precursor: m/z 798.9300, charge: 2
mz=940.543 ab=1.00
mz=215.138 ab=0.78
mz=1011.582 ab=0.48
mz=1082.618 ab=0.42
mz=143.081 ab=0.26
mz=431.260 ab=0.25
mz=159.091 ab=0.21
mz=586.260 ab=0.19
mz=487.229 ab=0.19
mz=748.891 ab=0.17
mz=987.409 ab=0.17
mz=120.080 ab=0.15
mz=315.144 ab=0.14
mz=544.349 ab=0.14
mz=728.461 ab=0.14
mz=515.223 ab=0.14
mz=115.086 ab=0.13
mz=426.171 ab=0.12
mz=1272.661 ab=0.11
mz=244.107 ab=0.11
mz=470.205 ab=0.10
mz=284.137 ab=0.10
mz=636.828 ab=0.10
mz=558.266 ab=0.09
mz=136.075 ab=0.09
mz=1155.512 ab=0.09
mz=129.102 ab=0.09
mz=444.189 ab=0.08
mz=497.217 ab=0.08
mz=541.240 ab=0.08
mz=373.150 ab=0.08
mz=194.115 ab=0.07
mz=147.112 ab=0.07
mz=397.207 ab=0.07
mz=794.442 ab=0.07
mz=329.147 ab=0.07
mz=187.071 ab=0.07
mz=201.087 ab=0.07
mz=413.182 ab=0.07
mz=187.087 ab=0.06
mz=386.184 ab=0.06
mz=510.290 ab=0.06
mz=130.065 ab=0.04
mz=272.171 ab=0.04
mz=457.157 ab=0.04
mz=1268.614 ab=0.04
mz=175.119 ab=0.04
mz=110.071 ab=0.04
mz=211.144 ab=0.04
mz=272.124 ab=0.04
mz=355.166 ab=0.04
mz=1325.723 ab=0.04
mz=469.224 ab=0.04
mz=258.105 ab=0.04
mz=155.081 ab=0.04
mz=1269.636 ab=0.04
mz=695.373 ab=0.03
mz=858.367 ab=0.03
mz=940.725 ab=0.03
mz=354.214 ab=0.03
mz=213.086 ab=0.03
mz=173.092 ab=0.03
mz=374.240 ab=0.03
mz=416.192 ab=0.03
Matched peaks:
- a(2), 115.09
- y(1)-18, 129.10
- b(2), 143.08
- y(1), 147.11
- imm(W), 159.09
- internal AE-28, 173.09
- internal EG, 187.07
- internal AE, 201.09
- internal PD, 213.09
- internal GW, 244.11
- b(3), 272.12
- internal GWA, 315.14
- b(4), 329.15
- internal EGW, 373.15
- y(3), 374.24
- internal GWAA, 386.18
- internal PDAL, 397.21
- y(4), 431.26
- internal AEGW, 444.19
- a(5), 487.23
- b(5)-18, 497.22
- internal PDALL, 510.29
- b(5), 515.22
- y(5), 544.35
- a(6), 558.27
- b(6), 586.26
- y(7), 728.46
- y(9), 940.54
- y(10), 1011.58
- y(11), 1082.62
- y(13), 1325.72
Candidate: AAEGWAAPDALLGQVK
Estimated confidence: 0.90
Lower-ranked matches: none in contention
PTMs: none
Formula: C72H113N19O22
Theoretical neutral mass: 1595.8308 Da
Explained intensity: 62%

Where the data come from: Sample: Homo sapiens. Experimental condition: material: urine; clinical group: healthy; extract: protein fraction (ultrafiltration retentate, digested); fraction: fraction 3-5; method: LC-MS/MS, Q Exactive. Peptide fragmentation: HCD.